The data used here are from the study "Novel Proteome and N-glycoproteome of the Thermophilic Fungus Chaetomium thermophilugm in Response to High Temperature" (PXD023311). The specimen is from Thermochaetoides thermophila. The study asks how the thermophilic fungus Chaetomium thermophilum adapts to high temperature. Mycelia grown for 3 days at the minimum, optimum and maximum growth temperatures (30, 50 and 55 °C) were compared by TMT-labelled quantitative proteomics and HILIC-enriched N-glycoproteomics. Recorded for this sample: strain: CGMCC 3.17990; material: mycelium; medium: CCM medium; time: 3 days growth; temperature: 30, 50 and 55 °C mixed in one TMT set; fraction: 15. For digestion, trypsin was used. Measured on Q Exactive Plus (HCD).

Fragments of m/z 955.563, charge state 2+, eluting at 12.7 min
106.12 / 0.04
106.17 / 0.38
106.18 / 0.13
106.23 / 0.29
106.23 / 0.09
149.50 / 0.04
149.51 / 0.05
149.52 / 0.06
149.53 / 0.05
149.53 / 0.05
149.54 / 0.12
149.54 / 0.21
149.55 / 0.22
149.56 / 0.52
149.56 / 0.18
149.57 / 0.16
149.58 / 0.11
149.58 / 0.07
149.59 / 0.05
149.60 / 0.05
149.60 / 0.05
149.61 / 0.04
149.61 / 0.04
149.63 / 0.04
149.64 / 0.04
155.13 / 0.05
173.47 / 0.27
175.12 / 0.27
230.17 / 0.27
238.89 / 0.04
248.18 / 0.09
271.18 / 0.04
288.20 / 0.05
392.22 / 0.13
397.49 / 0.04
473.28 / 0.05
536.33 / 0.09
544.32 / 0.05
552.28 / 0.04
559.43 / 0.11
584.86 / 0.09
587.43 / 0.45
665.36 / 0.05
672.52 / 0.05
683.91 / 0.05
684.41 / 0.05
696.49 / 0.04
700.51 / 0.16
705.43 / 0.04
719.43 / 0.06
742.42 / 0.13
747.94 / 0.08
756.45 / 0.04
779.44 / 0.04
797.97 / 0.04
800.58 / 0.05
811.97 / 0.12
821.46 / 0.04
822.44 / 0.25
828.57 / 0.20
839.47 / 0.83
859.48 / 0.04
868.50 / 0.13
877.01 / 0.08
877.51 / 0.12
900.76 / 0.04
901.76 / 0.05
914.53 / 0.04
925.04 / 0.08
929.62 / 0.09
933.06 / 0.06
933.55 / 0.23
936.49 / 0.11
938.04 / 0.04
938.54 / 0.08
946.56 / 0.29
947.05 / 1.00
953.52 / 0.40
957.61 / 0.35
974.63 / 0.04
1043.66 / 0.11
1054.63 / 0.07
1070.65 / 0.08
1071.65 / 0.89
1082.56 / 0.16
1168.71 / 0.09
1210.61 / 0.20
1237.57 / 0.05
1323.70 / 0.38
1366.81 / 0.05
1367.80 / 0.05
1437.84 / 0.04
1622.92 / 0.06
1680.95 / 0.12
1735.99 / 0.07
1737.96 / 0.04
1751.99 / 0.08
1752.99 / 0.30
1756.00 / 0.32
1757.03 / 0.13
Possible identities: {"[TMT6plex]-K[TMT6plex]LQENPPTAGQIR": "99%"}
Explained intensity: 56% | From protein: NADH dehydrogenase [ubiquinone] iron-sulfur protein 5 (CTHT_0065020, G0SG48) | Location: 74-86 | Organism: Chaetomium thermophilum
Identified fragments: {"y(1)": 175.12, "whole tag": 230.17, "y(2)-NH3": 271.18, "y(2)": 288.20, "y(4)": 473.28, "y(5)": 544.32, "int(PPTAGQ)": 552.28, "a(1)": 559.43, "b(6) 2+": 584.86, "b(1)": 587.43, "a(2)": 672.52, "b(8) 2+": 683.91, "b(8) 2+ 13C": 684.41, "b(2)": 700.51, "b(9) 2+": 719.43, "y(7)": 742.42, "b(10) 2+": 747.94, "a(3)": 800.58, "b(11) 2+": 811.97, "y(8)-H2O": 821.46, "y(8)-NH3": 822.44, "b(3)": 828.57, "y(8)": 839.47, "a(4)": 929.62, "y(9)-NH3": 936.49, "p-H2O 2+": 946.56, "p-NH3 2+": 947.05, "y(9)": 953.52, "b(4)": 957.61, "a(5)": 1043.66, "b(5)-NH3": 1054.63, "b(5)": 1071.65, "y(10)": 1082.56, "b(6)": 1168.71, "y(11)": 1210.61, "y(12)": 1323.70, "b(8)": 1366.81, "b(8) 13C": 1367.80, "b(9)": 1437.84, "b(11)": 1622.92, "b(12)": 1735.99}